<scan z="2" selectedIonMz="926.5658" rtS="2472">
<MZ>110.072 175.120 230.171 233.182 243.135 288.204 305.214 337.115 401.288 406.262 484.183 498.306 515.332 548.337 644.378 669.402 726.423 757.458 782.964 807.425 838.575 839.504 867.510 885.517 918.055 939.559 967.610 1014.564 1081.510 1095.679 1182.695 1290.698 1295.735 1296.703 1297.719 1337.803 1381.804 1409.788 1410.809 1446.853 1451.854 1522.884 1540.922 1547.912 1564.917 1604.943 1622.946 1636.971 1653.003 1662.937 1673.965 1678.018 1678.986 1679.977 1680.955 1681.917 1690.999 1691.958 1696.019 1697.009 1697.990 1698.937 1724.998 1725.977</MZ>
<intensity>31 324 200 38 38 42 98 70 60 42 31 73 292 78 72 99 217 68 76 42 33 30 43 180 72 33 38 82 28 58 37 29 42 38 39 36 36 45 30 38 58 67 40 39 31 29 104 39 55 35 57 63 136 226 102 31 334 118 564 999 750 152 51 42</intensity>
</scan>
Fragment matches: {"175.120": "y1 +R", "288.204": "y2 +L", "401.288": "y3 +L", "515.332": "y4 +N", "644.378": "y5 +E", "757.458": "y6 +I", "885.517": "y7 +Q", "1014.564": "y8 +E", "1446.853": "y9 +K(+304.21)", "406.262": "b1 +(+304.21)-T", "838.575": "b2 +K(+304.21)", "967.610": "b3 +E", "1095.679": "b4 +Q", "1337.803": "b6 +IE", "669.402": "b6^2", "1451.854": "b7 +N", "726.423": "b7^2", "1564.917": "b8 +L", "782.964": "b8^2", "1678.018": "b9 +L", "839.504": "b9^2", "498.306": "y4-NH3", "867.510": "y7-H2O", "1547.912": "b8-NH3", "918.055": "p-NH3^2", "305.214": "whole tag"}
Proposed peptide: (+304.21)-TK(+304.21)EQIENLLR, 99%
Modified residues: a TMTpro tag on the N-terminus and a TMTpro tag on K2 | Chemical formula: C69[13C]14H144N18[15N]4O24 | Calculated monoisotopic mass: 1851.1075 Da | Precursor mass error: +5.2 ppm | Protein match: Glucose 1,6-bisphosphate synthase (Pgm2l1, Q8CAA7) | Taxon: Mus musculus | Measured neutral mass: 1851.117 Da | Order taken from the database: none

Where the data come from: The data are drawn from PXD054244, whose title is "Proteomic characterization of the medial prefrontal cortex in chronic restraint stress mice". The specimen is from Mus musculus. Sample conditions: material: medial prefrontal cortex. enzyme=trypsin. Spectra were acquired on Orbitrap Fusion Lumos.